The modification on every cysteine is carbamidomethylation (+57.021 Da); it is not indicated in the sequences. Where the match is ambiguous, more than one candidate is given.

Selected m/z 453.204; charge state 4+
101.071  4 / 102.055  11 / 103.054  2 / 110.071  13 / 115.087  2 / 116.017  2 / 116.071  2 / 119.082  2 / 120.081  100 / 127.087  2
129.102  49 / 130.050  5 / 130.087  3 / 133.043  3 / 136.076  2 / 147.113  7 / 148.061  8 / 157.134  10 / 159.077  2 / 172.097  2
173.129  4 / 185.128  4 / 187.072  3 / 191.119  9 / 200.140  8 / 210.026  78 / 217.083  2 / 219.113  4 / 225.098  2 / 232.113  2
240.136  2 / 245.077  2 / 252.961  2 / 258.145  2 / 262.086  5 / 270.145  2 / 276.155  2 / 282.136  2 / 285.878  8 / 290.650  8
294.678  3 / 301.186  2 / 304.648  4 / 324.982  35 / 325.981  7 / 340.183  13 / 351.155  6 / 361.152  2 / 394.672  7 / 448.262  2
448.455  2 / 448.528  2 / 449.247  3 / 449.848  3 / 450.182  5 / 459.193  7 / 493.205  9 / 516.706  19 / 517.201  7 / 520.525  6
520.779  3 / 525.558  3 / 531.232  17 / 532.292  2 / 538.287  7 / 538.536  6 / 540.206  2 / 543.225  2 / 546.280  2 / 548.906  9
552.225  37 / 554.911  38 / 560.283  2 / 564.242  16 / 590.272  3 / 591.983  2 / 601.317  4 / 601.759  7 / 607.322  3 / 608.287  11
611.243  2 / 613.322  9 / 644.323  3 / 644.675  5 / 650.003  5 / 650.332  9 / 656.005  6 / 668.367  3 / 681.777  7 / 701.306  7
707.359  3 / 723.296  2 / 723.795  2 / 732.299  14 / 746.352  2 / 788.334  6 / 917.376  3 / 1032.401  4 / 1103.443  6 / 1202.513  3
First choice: FAKTCVADESHAGCEK - near certain, 99%
Mods: only the fixed ones | Elemental formula: C74H116N22O27S2 | Theoretical neutral mass: 1808.7822 Da | Matched intensity: 59% | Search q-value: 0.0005 | Protein: Albumin (ALB, P02769) | Neutral mass: 1808.787 Da
Explained peaks: imm. E 102.055; imm. H 110.071; imm. F 120.081; y1-H2O 129.102; y1-NH3 130.087; imm. C(cam) 133.043; y1 147.113; int AD-CO 159.077; int AD 187.072; a2 191.119; int AK 200.140; int ES 217.083; b2 219.113; int SH 225.098; int DE 245.077; y2-H2O 258.145; int TC 262.086; y2 276.155; int AKT 301.186; b5++ 304.648; y6++ 351.155; int TCV 361.152; y7++ 394.672; y8-H2O++ 450.182; y8++ 459.193; y4 493.205; y9++ 516.706; y14+++ 531.232; y10-H2O++ 543.225; y10++ 552.225; y15+++ 554.911; y5 564.242; b5-H2O 590.272; y11++ 601.759; b5 608.287; y12++ 681.777; y6 701.306; b6 707.359; y13-H2O++ 723.296; y13-H2O++ 13C 723.795; y13++ 732.299; y7 788.334; y8 917.376; y9 1032.401; y10 1103.443; y11 1202.513

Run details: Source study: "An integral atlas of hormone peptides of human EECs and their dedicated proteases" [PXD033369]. The biological material was derived from Homo sapiens. Sample conditions: genotype: wild type. Peptides analyzed as is, no protease digest. What were the spectra measured on? Orbitrap Exploris 480.